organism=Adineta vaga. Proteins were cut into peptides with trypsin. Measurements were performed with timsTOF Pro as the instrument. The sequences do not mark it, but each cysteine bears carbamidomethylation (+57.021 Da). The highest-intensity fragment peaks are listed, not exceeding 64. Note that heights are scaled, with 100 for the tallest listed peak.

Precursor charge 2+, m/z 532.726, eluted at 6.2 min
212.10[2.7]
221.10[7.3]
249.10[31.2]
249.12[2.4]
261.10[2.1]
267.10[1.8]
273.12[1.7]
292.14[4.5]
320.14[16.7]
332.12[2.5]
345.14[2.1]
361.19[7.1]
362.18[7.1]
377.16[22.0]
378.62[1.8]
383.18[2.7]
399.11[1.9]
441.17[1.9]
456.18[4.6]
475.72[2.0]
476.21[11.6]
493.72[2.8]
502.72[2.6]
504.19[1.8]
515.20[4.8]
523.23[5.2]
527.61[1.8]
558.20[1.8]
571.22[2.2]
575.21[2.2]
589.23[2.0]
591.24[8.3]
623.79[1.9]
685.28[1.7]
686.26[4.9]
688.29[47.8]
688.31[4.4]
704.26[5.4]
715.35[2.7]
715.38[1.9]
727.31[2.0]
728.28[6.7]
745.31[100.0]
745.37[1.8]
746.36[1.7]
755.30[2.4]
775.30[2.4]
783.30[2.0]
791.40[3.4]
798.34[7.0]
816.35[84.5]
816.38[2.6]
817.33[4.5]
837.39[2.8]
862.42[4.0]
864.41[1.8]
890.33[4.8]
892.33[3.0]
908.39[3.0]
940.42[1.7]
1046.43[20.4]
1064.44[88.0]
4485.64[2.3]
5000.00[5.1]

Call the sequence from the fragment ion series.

The uncharged mass of the precursor at m/z 532.726 (2+) is 1063.437 Da.

Reading from the C-terminal end, the y series starts at water plus a proton (19.018):
y 361.19: +342.17 = a gap, perhaps R + W
y 476.21: +115.02 = D
y 591.24: +115.03 = D
y 688.29: +97.05 = P
y 745.31: +57.02 = G
y 816.35: +71.04 = A
Delta (MH+ - last y): 248.09 = a gap, perhaps M(+15.99) + T

The b series is read from the N-terminus and starts from a proton (1.007):
b2 249.10: +248.09 = a gap, perhaps M(+15.99) + T
b3 320.14: +71.04 = A
b4 377.16: +57.02 = G
b 704.26: +327.10 = residues not identified by this step
b 775.30: +71.04 = A
b 890.33: +115.03 = D
Delta (MH+ - H2O - last b): 156.10 = R

So far the sequence reads [248.09 Da]AGPDDADR, with masses in place of the unread parts.

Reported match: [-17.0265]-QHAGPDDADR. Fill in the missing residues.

Gap 248.09 -> [-17.0265]-QH (248.091)
Whole peptide: calculated 1063.432 Da, measured 1063.437.

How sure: 99%
Annotation:
m/z 745.31: y7
m/z 1064.44: prec
m/z 816.35: y8
m/z 688.29: y6
m/z 249.10: b2
m/z 377.16: b4
m/z 320.14: b3
m/z 476.21: y4
m/z 591.24: y5
m/z 221.10: a2
m/z 361.19: y3
m/z 798.34: y8-H2O
m/z 728.28: y7-NH3
m/z 704.26: b7
m/z 890.33: b9
m/z 292.14: a3
m/z 775.30: b8
m/z 571.22: b6-H2O
m/z 727.31: y7-H2O
m/z 273.12: y2-NH3